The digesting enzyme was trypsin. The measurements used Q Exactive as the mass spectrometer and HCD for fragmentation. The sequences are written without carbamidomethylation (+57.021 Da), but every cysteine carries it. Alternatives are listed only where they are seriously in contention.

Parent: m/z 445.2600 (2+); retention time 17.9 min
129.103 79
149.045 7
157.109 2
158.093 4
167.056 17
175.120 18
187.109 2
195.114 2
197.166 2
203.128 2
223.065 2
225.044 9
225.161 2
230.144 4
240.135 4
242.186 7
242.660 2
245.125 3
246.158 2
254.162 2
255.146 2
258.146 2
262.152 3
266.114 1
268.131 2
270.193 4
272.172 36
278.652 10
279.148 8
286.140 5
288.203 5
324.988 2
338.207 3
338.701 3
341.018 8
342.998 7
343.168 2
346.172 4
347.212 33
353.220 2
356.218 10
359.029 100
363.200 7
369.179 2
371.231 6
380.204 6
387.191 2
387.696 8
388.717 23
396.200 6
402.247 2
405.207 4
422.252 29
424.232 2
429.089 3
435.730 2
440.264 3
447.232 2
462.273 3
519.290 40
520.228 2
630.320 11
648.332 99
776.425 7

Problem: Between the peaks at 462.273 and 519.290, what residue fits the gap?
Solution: Peak-to-peak difference 57.017; matches glycine (G), residue mass 57.021.

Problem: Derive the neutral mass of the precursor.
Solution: In daltons, 888.505, from (m/z − 1.00728) × 2.

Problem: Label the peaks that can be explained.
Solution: [(175.12, "y1 +R"), (262.15, "y2 +S"), (363.20, "y3 +T"), (462.27, "y4 +V"), (519.29, "y5 +G"), (648.33, "y6 +Q[Deamidated]"), (776.43, "y7 +K"), (388.72, "y7 2+"), (242.19, "b2 +LK"), (371.23, "b3 +Q[Deamidated]"), (157.11, "y1-H2O"), (158.09, "y1-NH3"), (245.13, "y2-NH3"), (346.17, "y3-NH3"), (630.32, "y6-H2O"), (380.20, "y7-NH3 2+"), (225.16, "b2-NH3"), (353.22, "b3-H2O"), (240.14, "internal-GVT-H2O"), (258.15, "internal-GVT"), (286.14, "internal-Q[Deamidated]GV"), (387.19, "internal-Q[Deamidated]GVT")]

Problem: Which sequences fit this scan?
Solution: LKQ[Deamidated]GVTSR
ID confidence: 99%
Runners-up: none close

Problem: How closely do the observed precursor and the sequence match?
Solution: By calculation the m/z is 445.2587, which means an error of +2.9 ppm.